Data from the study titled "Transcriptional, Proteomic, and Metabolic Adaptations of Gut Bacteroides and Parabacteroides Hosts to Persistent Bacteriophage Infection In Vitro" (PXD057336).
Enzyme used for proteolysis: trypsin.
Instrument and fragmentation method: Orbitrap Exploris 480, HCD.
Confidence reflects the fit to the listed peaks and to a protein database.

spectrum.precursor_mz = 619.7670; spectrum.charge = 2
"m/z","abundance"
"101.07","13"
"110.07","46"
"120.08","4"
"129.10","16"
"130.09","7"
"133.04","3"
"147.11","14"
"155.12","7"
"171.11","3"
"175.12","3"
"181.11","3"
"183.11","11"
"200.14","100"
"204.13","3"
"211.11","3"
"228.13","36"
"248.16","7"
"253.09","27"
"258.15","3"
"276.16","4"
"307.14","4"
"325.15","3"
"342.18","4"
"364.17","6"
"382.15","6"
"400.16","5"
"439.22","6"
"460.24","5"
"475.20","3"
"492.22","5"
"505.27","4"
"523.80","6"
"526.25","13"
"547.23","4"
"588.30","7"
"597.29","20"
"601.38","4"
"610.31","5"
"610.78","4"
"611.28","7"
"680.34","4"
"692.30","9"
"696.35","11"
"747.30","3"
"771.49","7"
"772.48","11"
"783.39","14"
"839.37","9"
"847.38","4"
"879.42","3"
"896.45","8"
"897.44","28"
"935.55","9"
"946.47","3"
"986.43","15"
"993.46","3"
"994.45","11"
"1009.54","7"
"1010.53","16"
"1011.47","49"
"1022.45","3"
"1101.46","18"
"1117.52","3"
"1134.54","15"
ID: HDFFAEQGC[+57.0215]K
Estimated confidence: 99%
Elemental formula: C54H75N15O17S
Observed mass: 1237.519 Da
What each peak is: 101.07 (Imm-Q); 110.07 (Imm-H); 120.08 (Imm-F); 129.10 (y1-H2O); 130.09 (y1-NH3); 133.04 (Imm-C(cam)); 147.11 (y1); 253.09 (b2); 307.14 (y2); 364.17 (y3); 382.15 (b3-H2O); 400.16 (b3); 475.20 (y4-NH3); 492.22 (y4); 547.23 (b4); 692.30 (y6); 747.30 (b6); 839.37 (y7); 986.43 (y8); 1101.46 (y9)
Likely interfering peptide: NLNNSVASYEK (2+), giving 228.13 (b2); 276.16 (y2); 342.18 (b3); 439.22 (y3); 526.25 (y4); 597.29 (y5); 696.35 (y6); 783.39 (y7); 1011.47 (y9)